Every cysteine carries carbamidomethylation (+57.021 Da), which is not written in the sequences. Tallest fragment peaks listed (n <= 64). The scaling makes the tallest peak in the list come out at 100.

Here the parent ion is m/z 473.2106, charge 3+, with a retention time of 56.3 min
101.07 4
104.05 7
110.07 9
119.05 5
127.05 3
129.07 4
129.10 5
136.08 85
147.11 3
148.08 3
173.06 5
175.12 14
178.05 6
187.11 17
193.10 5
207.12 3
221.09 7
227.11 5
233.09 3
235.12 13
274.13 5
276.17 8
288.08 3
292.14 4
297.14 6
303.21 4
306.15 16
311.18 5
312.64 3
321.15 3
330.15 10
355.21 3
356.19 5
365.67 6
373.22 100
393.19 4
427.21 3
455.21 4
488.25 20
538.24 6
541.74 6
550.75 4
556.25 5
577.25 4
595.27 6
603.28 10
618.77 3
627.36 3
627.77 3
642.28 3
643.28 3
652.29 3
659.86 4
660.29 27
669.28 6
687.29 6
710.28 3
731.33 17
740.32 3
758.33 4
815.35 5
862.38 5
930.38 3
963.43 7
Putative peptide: YGPHTMAGDDPTR - high
Formula: C59H88N18O21S | Intensity explained: 81% | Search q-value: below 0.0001 | Protein's organism: Staphylococcus aureus | Order not shown by the fragments: none
Peak assignments: 175.12 [y(1) +R], 276.17 [y(2) +T], 373.22 [y(3) +P], 187.11 [y(3)²⁺], 488.25 [y(4) +D], 603.28 [y(5) +D], 660.29 [y(6) +G], 731.33 [y(7) +A], 862.38 [y(8) +M], 963.43 [y(9) +T], 550.75 [y(10)²⁺ +H], 627.77 [y(12)²⁺ +GP], 221.09 [b(2) +YG], 455.21 [b(4) +PH], 556.25 [b(5) +T], 687.29 [b(6) +M], 758.33 [b(7) +A], 815.35 [b(8) +G], 930.38 [b(9) +D], 355.21 [y(3)-H2O], 356.19 [y(3)-NH3], 642.28 [y(6)-H2O], 643.28 [y(6)-NH3], 541.74 [y(10)-H2O²⁺], 618.77 [y(12)-H2O²⁺], 538.24 [b(5)-H2O], 669.28 [b(6)-H2O], 740.32 [b(7)-H2O], 193.10 [a(2)], 427.21 [a(4)], 101.07 [AG-CO internal], 129.07 [AG internal], 173.06 [GD internal], 207.12 [PH-CO internal], 233.09 [TM internal], 235.12 [PH internal], 288.08 [GDD internal], 292.14 [GPH internal], 393.19 [GPHT internal], 595.27 [PHTMAG internal], 104.05 [immonium M], 110.07 [immonium H], 136.08 [immonium Y]

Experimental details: The material is from Staphylococcus aureus. Conditions of this sample: material: cytoplasmic proteins; method: label-free nanoLC-MS/MS. Protease for the digest: trypsin.